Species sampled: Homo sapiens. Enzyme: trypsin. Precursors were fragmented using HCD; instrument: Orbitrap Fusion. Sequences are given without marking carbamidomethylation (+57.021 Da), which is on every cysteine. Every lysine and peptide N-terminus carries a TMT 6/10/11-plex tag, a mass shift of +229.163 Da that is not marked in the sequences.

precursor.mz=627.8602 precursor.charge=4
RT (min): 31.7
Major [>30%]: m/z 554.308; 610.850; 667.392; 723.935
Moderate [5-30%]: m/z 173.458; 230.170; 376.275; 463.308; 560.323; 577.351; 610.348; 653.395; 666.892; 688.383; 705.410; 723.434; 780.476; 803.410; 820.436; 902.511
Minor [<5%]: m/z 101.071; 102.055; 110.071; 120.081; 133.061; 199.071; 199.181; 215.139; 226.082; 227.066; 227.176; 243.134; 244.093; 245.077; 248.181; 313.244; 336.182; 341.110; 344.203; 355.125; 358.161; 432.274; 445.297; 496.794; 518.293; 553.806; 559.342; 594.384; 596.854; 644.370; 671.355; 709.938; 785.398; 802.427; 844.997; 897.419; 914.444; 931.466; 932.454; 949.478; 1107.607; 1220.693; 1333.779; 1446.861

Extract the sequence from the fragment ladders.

Taking the precursor at m/z 627.8602 with its charge of 4+, we get a neutral mass of 2507.412 Da.

The y ions, taken from the C-terminus, build up from water plus a proton (19.018):
y1 376.275: +357.257 = K(+229.16)
y2 463.308: +87.033 = S
y3 577.351: +114.043 = N
y4 705.410: +128.059 = Q
y5 820.436: +115.026 = D
y6 949.478: +129.042 = E
MH+ - last y ion: 1558.94 = a stretch that the mass alone does not identify

b ions: N-terminus first, starting mass one proton (1.007):
b? 1107.607: +1106.600 = a stretch that the mass alone does not identify
b? 1220.693: +113.086 = L/I
b? 1333.779: +113.086 = L/I
b? 1446.861: +113.082 = L/I

Between the cleavages of b 1446.861 and y 949.478, by the precursor mass: 113.09 = L/I

Reading, N- to C-terminus: [1106.600]LLLLEDQNSK (unresolved stretches are given as masses). I and L are not distinguished.

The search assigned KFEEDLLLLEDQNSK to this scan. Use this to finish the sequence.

1106.600 Da is [TMT6plex]-K[TMT6plex]FEED, whose residues add up to 1106.601.
Total: 2507.409 Da calculated, 2507.412 Da from the precursor.

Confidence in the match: very strong
Annotated peaks:
101.07  Q immonium
102.06  E immonium
120.08  F immonium
199.18  internal LL-CO
215.14  internal LE-CO
227.07  internal ED-H2O
227.18  internal LL
230.17  tag ion
243.13  internal LE
244.09  internal DQ
245.08  internal ED
344.20  y4-H2O++
358.16  internal EDL
376.28  y1
432.27  b3++
445.30  y2-H2O
463.31  y2
496.79  b4++
554.31  b5++
559.34  y3-H2O
560.32  y3-NH3
577.35  y3
610.85  b6++
667.39  b7++
688.38  y4-NH3
705.41  y4
723.94  b8++
780.48  b9++
802.43  y5-H2O
803.41  y5-NH3
820.44  y5
845.00  b10++
902.51  b11++
931.47  y6-H2O
932.45  y6-NH3
949.48  y6
1107.61  b5
1220.69  b6
1333.78  b7
1446.86  b8